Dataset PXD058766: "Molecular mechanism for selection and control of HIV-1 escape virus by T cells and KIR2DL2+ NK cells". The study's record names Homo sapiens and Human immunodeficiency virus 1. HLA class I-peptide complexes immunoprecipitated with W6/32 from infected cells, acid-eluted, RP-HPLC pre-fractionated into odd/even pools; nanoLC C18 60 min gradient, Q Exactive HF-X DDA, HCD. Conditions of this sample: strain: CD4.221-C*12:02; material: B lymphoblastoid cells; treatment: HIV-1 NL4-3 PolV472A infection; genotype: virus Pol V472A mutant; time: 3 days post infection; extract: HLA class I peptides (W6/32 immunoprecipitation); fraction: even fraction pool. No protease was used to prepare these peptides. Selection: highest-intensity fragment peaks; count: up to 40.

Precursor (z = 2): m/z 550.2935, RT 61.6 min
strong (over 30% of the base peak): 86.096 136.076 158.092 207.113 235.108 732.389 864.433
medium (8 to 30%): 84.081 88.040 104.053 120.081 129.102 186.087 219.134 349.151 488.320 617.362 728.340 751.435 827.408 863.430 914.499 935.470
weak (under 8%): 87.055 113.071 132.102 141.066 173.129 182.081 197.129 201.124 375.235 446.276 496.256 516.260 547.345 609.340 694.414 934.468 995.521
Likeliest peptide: NAYGFKISSL (confidence 99%)
Modified residues: none
Chemical formula: C51H78N12O15
Mass error: +1.4 ppm
Intensity explained: 51%
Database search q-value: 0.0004
Protein match: Disheveled-associated activator of morphogenesis 1 (DAAM1, Q9Y4D1)
Protein's organism: Homo sapiens
Measured neutral mass: 1098.572 Da
Interpreted peaks:
* 132.102 = y(1)
* 219.134 = y(2)
* 547.345 = y(5)
* 694.414 = y(6)
* 751.435 = y(7)
* 914.499 = y(8)
* 186.087 = b(2)
* 349.151 = b(3)
* 201.124 = y(2)-H2O
* 864.433 = b(8)-NH3
* 87.055 = a(1)
* 158.092 = a(2)
* 446.276 = internal-GFKI
* 496.256 = internal-YGFK
* 84.081 = immonium K-NH3
* 86.096 = immonium L/I
* 120.081 = immonium F
* 136.076 = immonium Y
Further peaks fit a co-eluting peptide: YAMDELRSL [z=2] - b(2) 235.108, y(3) 375.235, y(4) 488.320, y(5) 617.362, y(6) 732.389, y(7) 863.430, y(8) 934.468